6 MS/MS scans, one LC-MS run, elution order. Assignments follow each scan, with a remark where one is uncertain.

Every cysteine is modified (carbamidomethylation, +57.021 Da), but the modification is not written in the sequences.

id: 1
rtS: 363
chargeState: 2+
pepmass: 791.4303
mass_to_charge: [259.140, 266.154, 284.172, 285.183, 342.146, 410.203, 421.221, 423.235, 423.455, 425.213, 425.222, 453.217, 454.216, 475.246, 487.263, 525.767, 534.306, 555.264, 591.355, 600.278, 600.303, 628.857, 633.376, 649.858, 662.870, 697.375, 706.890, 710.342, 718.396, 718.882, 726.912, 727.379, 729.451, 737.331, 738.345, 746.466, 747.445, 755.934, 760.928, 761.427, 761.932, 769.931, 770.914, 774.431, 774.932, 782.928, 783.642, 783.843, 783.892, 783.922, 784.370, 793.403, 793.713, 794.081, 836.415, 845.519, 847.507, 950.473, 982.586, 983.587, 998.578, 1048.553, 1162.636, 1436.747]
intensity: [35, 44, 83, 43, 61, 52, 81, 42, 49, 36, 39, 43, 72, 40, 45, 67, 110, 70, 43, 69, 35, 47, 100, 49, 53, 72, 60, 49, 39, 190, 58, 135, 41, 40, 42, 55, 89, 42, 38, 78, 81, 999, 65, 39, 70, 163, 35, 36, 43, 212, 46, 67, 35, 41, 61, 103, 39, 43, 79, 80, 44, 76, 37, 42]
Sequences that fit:
- SK(+43.01)GHFHVIVIHHK (0.65)
- (+43.01)-SKGHFHVIVIHHK (0.20)
- none of these (0.15)
Ions assigned, assuming the first: 259.140 b2; 284.172 y2; 410.203 b7-NH3++; 421.221 y3; 425.222 a4; 453.217 b4; 475.246 b8++; 534.306 y4; 600.278 b5; 633.376 y5; 649.858 b11++; 718.396 b12++; 729.451 y6-NH3; 737.331 b6; 746.466 y6; 782.928 precursor-NH3++; 836.415 b7; 845.519 y7; 982.586 y8; 983.587 y8 M+1; 1048.553 b9

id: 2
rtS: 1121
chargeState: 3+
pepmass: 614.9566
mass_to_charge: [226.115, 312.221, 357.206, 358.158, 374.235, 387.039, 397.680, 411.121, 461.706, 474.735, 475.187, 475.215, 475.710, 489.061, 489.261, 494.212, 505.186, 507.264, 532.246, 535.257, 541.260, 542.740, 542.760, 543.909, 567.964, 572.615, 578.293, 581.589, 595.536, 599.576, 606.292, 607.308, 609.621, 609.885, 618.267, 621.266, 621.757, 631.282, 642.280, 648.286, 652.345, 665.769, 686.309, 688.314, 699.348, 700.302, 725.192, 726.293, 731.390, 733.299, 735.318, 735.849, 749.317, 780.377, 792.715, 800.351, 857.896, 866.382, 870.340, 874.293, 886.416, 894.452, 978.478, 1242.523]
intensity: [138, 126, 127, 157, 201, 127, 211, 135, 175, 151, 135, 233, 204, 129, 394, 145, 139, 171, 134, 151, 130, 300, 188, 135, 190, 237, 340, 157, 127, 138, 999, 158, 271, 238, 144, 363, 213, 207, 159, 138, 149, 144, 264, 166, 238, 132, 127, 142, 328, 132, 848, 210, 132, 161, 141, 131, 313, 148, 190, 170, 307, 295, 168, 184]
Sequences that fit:
- AGDKPHMQ(-17.03)TYEIDLNK (0.60)
- none of these (0.40)
Ions assigned: 226.115 b5-H2O++; 357.206 y3-NH3; 358.158 internal EID; 374.235 y3; 475.215 b9++; 489.261 y4; 606.292 b6; 621.266 b11++; 731.390 y6; 735.318 b13++; 857.896 y14++; 886.416 y15++; 894.452 y7; 978.478 y8-NH3

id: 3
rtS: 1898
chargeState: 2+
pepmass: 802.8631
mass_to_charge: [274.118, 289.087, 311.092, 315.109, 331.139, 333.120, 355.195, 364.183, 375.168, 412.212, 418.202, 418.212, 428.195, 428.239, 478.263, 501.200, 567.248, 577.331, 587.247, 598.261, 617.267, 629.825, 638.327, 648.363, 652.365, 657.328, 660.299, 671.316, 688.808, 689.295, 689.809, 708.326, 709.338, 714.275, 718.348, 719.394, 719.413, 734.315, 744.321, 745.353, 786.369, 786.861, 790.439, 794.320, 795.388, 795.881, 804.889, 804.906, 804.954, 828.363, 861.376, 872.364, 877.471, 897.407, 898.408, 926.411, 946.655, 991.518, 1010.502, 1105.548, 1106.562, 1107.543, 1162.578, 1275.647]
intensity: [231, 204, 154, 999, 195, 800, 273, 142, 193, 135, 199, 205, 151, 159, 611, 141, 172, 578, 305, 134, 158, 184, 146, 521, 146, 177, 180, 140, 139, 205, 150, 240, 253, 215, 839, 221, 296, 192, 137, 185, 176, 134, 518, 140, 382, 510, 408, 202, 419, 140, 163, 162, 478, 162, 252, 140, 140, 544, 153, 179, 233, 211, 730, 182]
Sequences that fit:
- DLGGDHLAFSCDVAK (0.65)
- none of these (0.35)
Ions assigned: 587.247 b11++; 660.299 y12++; 688.808 y13++; 708.326 b7; 745.353 y14++; 897.407 y8; 1010.502 y9

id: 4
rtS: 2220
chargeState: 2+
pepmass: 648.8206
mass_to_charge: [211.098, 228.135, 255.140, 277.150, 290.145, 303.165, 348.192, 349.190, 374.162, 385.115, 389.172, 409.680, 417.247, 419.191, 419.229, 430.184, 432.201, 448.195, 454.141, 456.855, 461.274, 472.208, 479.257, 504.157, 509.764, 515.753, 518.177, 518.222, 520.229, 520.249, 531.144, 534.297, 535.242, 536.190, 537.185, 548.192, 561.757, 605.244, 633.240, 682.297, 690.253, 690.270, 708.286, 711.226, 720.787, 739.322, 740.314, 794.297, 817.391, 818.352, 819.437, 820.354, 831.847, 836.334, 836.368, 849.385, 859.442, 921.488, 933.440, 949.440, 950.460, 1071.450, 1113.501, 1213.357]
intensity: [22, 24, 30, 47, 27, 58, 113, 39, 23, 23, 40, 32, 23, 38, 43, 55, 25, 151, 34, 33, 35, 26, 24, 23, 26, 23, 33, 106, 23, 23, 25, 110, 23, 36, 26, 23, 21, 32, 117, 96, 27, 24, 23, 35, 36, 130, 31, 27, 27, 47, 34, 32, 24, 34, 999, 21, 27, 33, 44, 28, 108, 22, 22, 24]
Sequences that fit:
- ALYIPGYAEN(+0.98)GK (0.70)
- none of these (0.30)
Ions assigned: 348.192 b3; 409.680 y8-H2O++; 430.184 y4-H2O; 448.195 y4; 461.274 b4; 518.222 internal PGYAE; 682.297 y6; 739.322 y7; 818.352 y8-H2O; 836.368 y8; 949.440 y9

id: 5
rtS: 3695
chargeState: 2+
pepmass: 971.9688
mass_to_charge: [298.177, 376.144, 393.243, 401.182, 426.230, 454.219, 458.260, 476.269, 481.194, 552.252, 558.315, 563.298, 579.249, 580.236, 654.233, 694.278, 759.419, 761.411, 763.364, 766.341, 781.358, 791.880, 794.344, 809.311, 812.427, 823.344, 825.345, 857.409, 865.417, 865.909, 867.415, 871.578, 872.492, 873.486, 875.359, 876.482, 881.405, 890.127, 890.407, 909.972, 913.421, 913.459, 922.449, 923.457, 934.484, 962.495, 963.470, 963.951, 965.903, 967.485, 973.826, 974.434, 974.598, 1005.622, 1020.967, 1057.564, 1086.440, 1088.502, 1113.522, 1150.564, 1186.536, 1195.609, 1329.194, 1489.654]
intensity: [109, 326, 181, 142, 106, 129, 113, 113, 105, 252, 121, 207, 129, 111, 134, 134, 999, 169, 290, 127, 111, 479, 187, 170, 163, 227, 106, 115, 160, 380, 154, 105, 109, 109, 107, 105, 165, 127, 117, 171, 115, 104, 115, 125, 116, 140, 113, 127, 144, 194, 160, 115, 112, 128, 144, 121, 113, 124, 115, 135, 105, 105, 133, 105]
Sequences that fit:
- VNFGPYDN(+0.98)YIPVSELSK (0.65)
- none of these (0.35)
Ions assigned: 401.182 b4-NH3; 458.260 y4-H2O; 476.269 y4; 563.298 y5; 654.233 internal PYDN(+0.98)Y; 759.419 y7; 763.364 y13++; 791.880 y14++; 865.417 y15++; 872.492 y8; 913.421 y16-H2O++; 922.449 y16++; 963.470 precursor-NH3++

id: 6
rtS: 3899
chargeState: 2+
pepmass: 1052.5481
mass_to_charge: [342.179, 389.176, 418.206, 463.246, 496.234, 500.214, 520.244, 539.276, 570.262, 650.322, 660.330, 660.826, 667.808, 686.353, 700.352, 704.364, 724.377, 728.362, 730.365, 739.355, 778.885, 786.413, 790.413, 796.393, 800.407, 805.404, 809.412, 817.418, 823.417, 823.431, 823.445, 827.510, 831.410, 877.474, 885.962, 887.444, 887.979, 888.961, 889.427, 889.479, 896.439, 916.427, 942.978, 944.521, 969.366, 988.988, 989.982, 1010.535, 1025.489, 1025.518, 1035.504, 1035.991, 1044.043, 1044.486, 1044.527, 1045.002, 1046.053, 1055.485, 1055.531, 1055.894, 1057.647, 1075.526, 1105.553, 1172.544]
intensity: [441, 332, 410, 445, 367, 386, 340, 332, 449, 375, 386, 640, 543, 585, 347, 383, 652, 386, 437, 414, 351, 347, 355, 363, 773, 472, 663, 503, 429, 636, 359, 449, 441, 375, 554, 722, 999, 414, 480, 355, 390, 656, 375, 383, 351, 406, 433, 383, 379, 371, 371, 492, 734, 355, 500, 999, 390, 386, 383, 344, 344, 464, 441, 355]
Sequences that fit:
- TDLPNVQQEIVNIHNTLR (0.45)
- none of these (0.55)
Ions assigned: 724.377 y12-NH3++; 887.979 y15++; 896.439 b8; 944.521 y16++; 1025.489 b9; 1044.043 precursor-NH3++

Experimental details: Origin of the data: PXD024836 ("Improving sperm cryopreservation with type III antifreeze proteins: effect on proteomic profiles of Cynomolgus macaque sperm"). The sample: organism: Macaca fascicularis; material: sperm. The protein sample was treated with trypsin for digestion. The measurements were made on timsTOF Pro.